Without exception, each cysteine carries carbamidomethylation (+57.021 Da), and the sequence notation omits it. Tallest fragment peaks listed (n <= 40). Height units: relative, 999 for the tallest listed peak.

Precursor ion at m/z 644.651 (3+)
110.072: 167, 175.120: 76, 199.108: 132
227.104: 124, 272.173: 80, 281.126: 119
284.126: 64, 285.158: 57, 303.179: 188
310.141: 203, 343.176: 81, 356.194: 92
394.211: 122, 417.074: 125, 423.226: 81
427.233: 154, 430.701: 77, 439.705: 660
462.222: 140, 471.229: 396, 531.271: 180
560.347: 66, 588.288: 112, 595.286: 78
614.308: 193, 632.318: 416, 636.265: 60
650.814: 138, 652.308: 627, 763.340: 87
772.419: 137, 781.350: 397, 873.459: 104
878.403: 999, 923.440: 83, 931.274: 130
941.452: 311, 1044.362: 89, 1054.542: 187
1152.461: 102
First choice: [+42.0106]-THLHTPPDLPEGYEQR [firm]
Mods: acetylation on the N-terminus
Formula: C85H126N24O28
Matched intensity: 82%
Bonds covered: 11 of 15
Observed mass: 1930.931 Da
Order not fixed by the main ion series: T1-H2, P6-D8, Y13-E14
Fragment annotation:
mz,ion
878.403,y(7)
439.705,y(7) 2+
652.308,y(5)
632.318,b(5)
781.350,y(6)
471.229,b(8) 2+
941.452,b(8)
310.141,internal PPD
614.308,b(5)-H2O
303.179,y(2)
1054.542,b(9)
531.271,b(4)
110.072,imm H
462.222,b(8)-H2O 2+
650.814,y(11) 2+
199.108,internal TP
227.104,internal PE
394.211,b(3)
281.126,b(2)
763.340,y(6)-H2O
923.440,b(8)-H2O
423.226,internal PPDL
595.286,y(4)
430.701,y(7)-H2O 2+
175.120,y(1)
284.126,internal PEG

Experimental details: In terms of species, the sample is from Homo sapiens. Enzyme: trypsin. These are HCD spectra.